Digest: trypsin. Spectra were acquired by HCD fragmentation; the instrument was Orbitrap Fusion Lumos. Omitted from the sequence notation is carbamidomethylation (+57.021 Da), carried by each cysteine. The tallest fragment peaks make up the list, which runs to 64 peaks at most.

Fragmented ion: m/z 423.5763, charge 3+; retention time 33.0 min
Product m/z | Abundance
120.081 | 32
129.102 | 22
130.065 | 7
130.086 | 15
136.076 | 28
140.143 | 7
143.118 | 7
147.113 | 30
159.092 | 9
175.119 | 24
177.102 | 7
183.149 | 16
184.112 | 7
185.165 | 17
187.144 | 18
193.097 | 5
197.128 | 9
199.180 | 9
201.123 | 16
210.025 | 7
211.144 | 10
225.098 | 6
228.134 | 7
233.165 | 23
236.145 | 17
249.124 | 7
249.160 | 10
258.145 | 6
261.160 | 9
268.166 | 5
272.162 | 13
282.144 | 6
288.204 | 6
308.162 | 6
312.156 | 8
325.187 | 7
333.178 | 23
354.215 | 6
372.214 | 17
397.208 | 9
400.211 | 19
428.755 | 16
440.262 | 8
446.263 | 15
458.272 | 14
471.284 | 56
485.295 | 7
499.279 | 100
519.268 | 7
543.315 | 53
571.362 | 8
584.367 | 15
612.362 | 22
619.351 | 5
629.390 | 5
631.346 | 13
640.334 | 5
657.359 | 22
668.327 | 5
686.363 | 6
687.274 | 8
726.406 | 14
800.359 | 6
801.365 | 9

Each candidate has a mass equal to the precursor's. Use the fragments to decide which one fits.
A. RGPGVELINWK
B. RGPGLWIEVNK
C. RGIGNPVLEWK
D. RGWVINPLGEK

RGWVINPLGEK, listed as D. Series b and y, matched ions: 1 for A, 2 for B, 1 for C and 10 for D.

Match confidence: 0.99
Ions assigned: y1-H2O = 129.102, y1-NH3 = 130.086, y1 = 147.113, imm W = 159.092, y2-H2O = 258.145, PLG internal = 268.166, y5(2+) = 272.162, INP internal = 325.187, y3 = 333.178, a3 = 372.214, PLGE internal = 397.208, b3 = 400.211, y4 = 446.263, a4 = 471.284, b4 = 499.279, y5 = 543.315, a5 = 584.367, b5 = 612.362, y6-NH3 = 640.334, y6 = 657.359, b6 = 726.406